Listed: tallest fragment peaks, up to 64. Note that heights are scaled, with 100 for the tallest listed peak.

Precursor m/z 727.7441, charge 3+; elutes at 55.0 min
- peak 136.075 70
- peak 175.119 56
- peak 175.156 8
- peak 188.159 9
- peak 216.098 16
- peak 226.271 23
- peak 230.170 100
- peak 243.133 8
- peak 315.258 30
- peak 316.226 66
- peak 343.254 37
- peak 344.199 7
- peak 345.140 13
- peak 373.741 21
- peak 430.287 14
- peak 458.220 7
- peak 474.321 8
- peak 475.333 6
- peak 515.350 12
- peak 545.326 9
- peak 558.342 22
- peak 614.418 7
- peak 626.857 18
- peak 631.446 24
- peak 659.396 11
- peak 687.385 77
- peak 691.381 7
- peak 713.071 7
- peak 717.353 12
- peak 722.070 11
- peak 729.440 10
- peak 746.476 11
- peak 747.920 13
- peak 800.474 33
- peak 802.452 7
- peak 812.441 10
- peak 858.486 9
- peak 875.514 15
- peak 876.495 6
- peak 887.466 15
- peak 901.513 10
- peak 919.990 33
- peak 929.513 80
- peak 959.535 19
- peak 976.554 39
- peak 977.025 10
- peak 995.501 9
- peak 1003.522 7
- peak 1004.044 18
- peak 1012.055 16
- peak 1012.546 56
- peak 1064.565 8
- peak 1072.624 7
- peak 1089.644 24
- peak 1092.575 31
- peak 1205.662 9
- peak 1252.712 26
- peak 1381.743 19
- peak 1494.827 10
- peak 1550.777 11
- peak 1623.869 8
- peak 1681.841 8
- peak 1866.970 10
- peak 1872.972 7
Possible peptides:
* (+229.16)-LSQELEYLTEDVK(+229.16)R [99%]
Calculated monoisotopic mass: 2180.2094 Da
Precursor mass error: +0.5 ppm
Explained intensity: 82%
Bond coverage: 12 of 13
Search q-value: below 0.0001
From protein: Nucleoprotein TPR (TPR, P12270)
Taxon: Homo sapiens
Measured neutral mass: 2180.210 Da
Stretches of unproven order: V12-K13
Fragment matches:
230.17,cleaved tag
929.51,b6
687.39,b4
136.08,imm Y
316.23,y3²⁺
175.12,y1
976.55,y6
343.25,b1
919.99,y13²⁺
800.47,b5
1092.58,b7
315.26,a1
1252.71,y8
631.45,y3
1089.64,y7
558.34,b3
373.74,y4²⁺
959.54,y6-NH3
1381.74,y9
626.86,y8²⁺
1004.04,b13²⁺
216.10,int(SQ)
875.51,y5
430.29,b2
345.14,int(SQE)
747.92,y10²⁺
515.35,y2-NH3
746.48,y4
659.40,a4
722.07,parent-NH3³⁺
1550.78,b11
812.44,y11²⁺
1494.83,y10
901.51,a6
729.44,y4-NH3
1205.66,b8
858.49,y5-NH3
545.33,y7²⁺
1623.87,y11
243.13,int(EL)
1072.62,y7-NH3
691.38,y9²⁺
458.22,int(SQEL)
614.42,y3-NH3

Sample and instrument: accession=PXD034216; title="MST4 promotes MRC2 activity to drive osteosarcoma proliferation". Organism: Homo sapiens. The sample was digested using trypsin. Measured on Orbitrap Fusion (HCD).